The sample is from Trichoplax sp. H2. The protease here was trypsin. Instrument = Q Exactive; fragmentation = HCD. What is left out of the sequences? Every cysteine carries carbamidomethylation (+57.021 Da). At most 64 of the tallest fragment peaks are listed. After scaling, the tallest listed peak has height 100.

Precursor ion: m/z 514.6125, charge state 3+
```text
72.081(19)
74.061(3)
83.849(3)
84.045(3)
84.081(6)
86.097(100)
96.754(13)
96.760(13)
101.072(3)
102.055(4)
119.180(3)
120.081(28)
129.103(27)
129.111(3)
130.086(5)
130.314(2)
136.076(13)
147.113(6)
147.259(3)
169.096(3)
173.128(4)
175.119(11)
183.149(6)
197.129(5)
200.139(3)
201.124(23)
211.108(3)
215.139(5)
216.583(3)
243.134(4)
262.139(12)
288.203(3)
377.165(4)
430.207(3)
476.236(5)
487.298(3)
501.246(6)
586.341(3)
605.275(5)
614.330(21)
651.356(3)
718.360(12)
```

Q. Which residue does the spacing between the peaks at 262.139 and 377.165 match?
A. Gap: 115.026 | Match: aspartate (D) | Residue mass: 115.027

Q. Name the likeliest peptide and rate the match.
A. APFGQLPILEVDDK
Confidence in the match: 0.99
Could also be: -

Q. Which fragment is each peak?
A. imm. V 72.08; y1++ 74.06; imm. E-H2O 84.05; imm. K-NH3 84.08; imm. L/I 86.10; imm. Q 101.07; imm. E 102.06; imm. F 120.08; y1-H2O+ 129.10; y1-NH3+ 130.09; y1+ 147.11; b2+ 169.10; internal LE-CO 215.14; internal LE 243.13; y2+ 262.14; y3+ 377.17; internal PFGQ 430.21; y4+ 476.24; b5+ 501.25; y5+ 605.28; b6+ 614.33; y6+ 718.36